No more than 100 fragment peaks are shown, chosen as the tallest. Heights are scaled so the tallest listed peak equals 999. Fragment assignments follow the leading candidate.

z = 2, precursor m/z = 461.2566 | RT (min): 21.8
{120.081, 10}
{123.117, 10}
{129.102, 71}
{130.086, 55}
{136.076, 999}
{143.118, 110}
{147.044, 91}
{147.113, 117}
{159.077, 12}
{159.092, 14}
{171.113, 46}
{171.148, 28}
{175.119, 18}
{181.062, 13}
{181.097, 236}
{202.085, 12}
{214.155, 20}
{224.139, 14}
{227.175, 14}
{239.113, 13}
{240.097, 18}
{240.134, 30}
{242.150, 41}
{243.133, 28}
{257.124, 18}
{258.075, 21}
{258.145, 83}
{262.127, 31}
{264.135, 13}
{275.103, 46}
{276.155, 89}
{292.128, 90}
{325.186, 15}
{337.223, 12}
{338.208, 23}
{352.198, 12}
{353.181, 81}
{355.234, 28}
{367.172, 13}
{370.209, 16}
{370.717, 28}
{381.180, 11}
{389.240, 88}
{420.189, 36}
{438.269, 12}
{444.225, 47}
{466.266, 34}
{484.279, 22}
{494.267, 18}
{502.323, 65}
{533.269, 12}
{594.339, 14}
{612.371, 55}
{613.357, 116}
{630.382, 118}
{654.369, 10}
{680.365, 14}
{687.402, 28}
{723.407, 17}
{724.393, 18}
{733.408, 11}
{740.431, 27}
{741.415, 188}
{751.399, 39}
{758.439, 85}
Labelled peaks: y1 +K at 147.113, y2 +E at 276.155, y3 +L at 389.240, y4 +L at 502.323, y5 +Q at 630.382, y6 +Q at 758.439, b2 +YQ at 292.128, b3 +Q at 420.189, b4 +L at 533.269, y1-18 at 129.102, y1-17 at 130.086, y2-18 at 258.145, y5-18 at 612.371, y5-17 at 613.357, y6-18 at 740.431, y6-17 at 741.415, y6-18^2 at 370.717, b2-17 at 275.103, a2 at 264.135, int(QL-28) at 214.155, int(LL) at 227.175, int(QL) at 242.150, int(LE) at 243.133, int(QQ) at 257.124, int(QLL) at 355.234, int(QQL) at 370.209, int(QLLE) at 484.279, imm(Y) at 136.076
Proposed peptides:
1) YQQLLEK (confidence 99%)
Modifications: none
Calculated mass: 920.4967 Da
Explained intensity: 69%
Backbone bonds with an ion: 6 of 6
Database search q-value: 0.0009
Protein match: DNA polymerase III subunit alpha (dnaE, P10443)
Measured neutral mass: 920.499 Da
Residues the ladder does not order: none

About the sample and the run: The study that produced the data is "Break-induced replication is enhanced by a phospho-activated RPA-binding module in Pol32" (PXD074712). The study covers Escherichia coli and Saccharomyces cerevisiae. Protease for the digest: trypsin. The measurements used Orbitrap Exploris 480 as the mass spectrometer and HCD for fragmentation.